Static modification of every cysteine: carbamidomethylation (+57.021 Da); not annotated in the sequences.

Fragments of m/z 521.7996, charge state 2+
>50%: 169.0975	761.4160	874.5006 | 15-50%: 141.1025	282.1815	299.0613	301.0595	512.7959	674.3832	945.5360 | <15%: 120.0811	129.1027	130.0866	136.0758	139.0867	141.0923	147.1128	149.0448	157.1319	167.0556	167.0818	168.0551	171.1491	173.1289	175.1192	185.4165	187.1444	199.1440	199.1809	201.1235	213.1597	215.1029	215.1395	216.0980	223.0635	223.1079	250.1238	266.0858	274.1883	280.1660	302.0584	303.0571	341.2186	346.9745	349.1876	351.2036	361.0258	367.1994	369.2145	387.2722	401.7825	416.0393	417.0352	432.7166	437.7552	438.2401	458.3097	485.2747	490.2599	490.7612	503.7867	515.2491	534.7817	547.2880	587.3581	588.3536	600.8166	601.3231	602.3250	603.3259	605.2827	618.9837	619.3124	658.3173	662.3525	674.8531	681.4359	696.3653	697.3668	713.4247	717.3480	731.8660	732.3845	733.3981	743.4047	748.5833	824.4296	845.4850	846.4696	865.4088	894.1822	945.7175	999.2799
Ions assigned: 175.12 y1+ +R | 274.19 y2+ +V | 387.27 y3+ +L | 458.31 y4+ +A | 587.36 y5+ +E | 674.38 y6+ +S | 761.42 y7+ +S | 874.50 y8+ +L | 437.76 y8++ | 945.54 y9+ +A | 169.10 b2+ +PA | 282.18 b3+ +L | 369.21 b4+ +S | 743.40 y7-H2O+ | 351.20 b4-H2O+ | 438.24 b5-H2O+ | 141.10 a2+ | 341.22 a4+ | 512.80 parent-H2O++ | 173.13 internal LS-CO | 201.12 internal LS | 213.16 internal LV
Best candidate: PALSSEALVR (99%)
Mods: none
Formula: C45H79N13O15
Matched intensity: 65%
Backbone bonds with an ion: 9 of 9
Neutral mass: 1041.585 Da
Order not fixed by the main ion series: none

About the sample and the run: The sample material stems from Homo sapiens. Fragmentation technique: HCD.